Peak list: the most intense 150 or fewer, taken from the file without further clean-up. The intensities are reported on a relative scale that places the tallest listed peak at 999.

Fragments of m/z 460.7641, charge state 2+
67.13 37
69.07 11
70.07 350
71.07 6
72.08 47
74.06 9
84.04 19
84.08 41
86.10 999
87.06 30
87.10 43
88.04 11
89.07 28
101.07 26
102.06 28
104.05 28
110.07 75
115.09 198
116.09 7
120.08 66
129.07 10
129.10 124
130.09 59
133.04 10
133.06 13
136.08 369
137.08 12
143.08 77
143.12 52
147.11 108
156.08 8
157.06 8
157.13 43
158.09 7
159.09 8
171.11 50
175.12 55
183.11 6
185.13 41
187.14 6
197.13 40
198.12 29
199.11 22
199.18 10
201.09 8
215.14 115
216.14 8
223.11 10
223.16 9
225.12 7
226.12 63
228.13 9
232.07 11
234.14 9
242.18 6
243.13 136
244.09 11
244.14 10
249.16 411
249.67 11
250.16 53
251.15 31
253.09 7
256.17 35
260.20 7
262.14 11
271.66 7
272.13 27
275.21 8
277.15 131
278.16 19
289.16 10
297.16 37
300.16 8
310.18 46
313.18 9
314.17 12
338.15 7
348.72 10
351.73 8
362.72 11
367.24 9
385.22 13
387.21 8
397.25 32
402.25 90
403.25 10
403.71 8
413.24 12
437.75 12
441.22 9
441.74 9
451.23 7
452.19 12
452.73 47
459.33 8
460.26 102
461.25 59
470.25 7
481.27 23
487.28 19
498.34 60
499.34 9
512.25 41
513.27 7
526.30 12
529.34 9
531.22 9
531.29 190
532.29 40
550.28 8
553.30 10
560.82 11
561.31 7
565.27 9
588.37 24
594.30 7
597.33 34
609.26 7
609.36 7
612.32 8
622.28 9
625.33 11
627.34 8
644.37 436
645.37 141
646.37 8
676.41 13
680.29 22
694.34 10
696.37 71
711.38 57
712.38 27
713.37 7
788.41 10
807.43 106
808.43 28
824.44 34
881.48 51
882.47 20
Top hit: LYIELNR
Match probability: 0.99
Other contenders: none
PTMs: none
Calculated monoisotopic mass: 919.5127 Da
Error: +1.0 ppm
Share of listed intensity explained: 53%
Bond coverage: 6 of 6
Protein match: UBX domain-containing protein 1 (NEZAVI_LOCUS13308, A0A9P0HNM7)
Residues: 272-278
Species: Nezara viridula
Measured neutral mass: 919.514 Da
Residues whose order the peaks leave open: none
Marked peaks:
m/z 86.10: immonium L/I
m/z 644.37: y5
m/z 249.16: a2
m/z 136.08: immonium Y
m/z 531.29: y4
m/z 645.37: y5 isotope
m/z 243.13: internal IE
m/z 277.15: b2
m/z 215.14: internal IE-CO
m/z 807.43: y6
m/z 402.25: y3
m/z 175.12: y1
m/z 250.16: a2 isotope
m/z 87.10: immonium L/I isotope
m/z 87.06: immonium N
m/z 808.43: y6 isotope
m/z 102.06: immonium E
m/z 272.13: y2-NH3
m/z 278.16: b2 isotope
m/z 84.04: immonium E-H2O
m/z 385.22: y3-NH3
m/z 137.08: immonium Y isotope
m/z 289.16: y2
m/z 244.14: internal IE isotope
m/z 403.25: y3 isotope
m/z 228.13: internal LN
m/z 627.34: y5-NH3
m/z 216.14: internal IE-CO isotope
m/z 158.09: y1-NH3
m/z 513.27: y4-H2O
m/z 225.12: internal IE-H2O

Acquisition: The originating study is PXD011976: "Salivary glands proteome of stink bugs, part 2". Biological source: Nezara viridula. Experimental condition: material: salivary glands; sex and stage: mature female; extract: soluble protein extract, trypsin digest. Protease for the digest: trypsin. Instrument for these spectra: Q Exactive Plus.